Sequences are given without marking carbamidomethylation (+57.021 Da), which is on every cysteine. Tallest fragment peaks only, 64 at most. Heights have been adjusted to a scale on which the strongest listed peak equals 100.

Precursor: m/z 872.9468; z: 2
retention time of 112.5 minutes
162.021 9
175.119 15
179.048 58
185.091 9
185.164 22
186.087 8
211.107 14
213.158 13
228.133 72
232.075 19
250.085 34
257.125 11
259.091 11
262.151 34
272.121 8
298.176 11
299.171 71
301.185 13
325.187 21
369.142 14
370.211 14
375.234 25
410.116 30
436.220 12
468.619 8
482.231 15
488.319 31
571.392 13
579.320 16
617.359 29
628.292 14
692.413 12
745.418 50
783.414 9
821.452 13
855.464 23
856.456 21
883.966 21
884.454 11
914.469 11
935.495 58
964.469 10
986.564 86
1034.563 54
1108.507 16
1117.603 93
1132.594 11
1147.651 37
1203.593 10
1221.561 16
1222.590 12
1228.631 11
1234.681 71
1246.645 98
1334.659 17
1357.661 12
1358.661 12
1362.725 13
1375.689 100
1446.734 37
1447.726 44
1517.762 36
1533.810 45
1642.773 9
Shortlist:
  LNAAEEMLQQELLSR (confidence 99%)
Chemical formula: C73H125N21O26S
Precursor mass error: -2.0 ppm
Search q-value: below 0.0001
Source protein: Liprin-beta-2 (PPFIBP2, Q8ND30)
Protein's organism: Homo sapiens
Order not shown by the fragments: L1-N2, L8-Q9
Ions assigned: y11+ (1375.69), y10+ (1246.65), y9+ (1117.60), y8+ (986.56), b2+ (228.13), b3+ (299.17), y6+ (745.42), y12+ isotope (1447.73), y12+ (1446.73), y13+ (1517.76), y2+ (262.15), y4+ (488.32), y5+ (617.36), y3+ (375.23), y7-H2O+ (855.46), y7-NH3+ (856.46), y1+ (175.12), b2-NH3+ (211.11), b4+ (370.21), b6+ (628.29), y11-NH3+ (1358.66), int EE (259.09), int QQ (257.13), y10-H2O+ (1228.63), int NA (186.09)

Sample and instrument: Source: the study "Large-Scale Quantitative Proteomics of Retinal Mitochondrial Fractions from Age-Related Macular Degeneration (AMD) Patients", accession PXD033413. Organism: Homo sapiens. Conditions of this sample: material: retinal pigment epithelium, organelle-enriched fraction; clinical group: early AMD (Minnesota Grading System stage 2). Enzyme used for proteolysis: trypsin. Spectra from Orbitrap Fusion Lumos.